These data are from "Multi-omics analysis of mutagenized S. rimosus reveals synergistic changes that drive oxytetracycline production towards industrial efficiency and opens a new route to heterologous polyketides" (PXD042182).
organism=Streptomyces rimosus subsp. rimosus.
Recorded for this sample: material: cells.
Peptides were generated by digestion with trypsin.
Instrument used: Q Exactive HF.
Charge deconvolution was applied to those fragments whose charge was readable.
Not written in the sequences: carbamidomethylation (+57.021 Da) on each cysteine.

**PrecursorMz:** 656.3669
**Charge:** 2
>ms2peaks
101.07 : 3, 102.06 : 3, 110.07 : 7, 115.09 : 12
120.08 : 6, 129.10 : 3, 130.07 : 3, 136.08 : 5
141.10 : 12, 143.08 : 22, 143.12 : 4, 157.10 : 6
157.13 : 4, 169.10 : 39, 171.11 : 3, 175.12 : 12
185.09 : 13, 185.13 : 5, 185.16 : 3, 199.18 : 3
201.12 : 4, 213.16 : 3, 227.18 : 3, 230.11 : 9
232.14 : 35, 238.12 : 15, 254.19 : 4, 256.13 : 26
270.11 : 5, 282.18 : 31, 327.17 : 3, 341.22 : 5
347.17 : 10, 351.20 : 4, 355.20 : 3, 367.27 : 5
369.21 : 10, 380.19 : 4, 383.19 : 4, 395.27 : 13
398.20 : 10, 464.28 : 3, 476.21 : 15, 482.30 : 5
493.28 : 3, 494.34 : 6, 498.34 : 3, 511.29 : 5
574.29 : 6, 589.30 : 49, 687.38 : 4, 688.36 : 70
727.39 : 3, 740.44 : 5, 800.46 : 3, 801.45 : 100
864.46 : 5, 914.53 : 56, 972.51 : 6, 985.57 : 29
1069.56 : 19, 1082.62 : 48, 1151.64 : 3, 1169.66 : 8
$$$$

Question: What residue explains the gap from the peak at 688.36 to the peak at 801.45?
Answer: With a residue mass of 113.08, leucine or isoleucine (L/I) matches the gap of 113.09.

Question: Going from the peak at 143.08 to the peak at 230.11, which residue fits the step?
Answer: A gap of 87.03 fits serine (S), residue mass 87.03.

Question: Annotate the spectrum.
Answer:
801.45  y7
688.36  y6
914.53  y8
589.30  y5
1082.62  y10
169.10  internal-PA
232.14  y2
282.18  internal-PAI
985.57  y9
256.13  internal-ASP
143.08  b2
476.21  y4
238.12  internal-ASP-H2O
395.27  internal-PAIL
185.09  internal-SP
115.09  a2
141.10  internal-PA-CO
175.12  y1
347.17  y3
398.20  b5
369.21  internal-SPAI
230.11  b3
1169.66  y11
157.10  internal-SP-CO
494.34  internal-PAILV
511.29  b6
185.13  internal-AI
380.19  b5-H2O
157.13  internal-AI-CO
227.18  internal-IL
102.06  imm. E
213.16  internal-LV
1151.64  y11-H2O
199.18  internal-IL-CO
185.16  internal-LV-CO

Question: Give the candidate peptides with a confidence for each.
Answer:
1. AASPAILVLEDGR, confident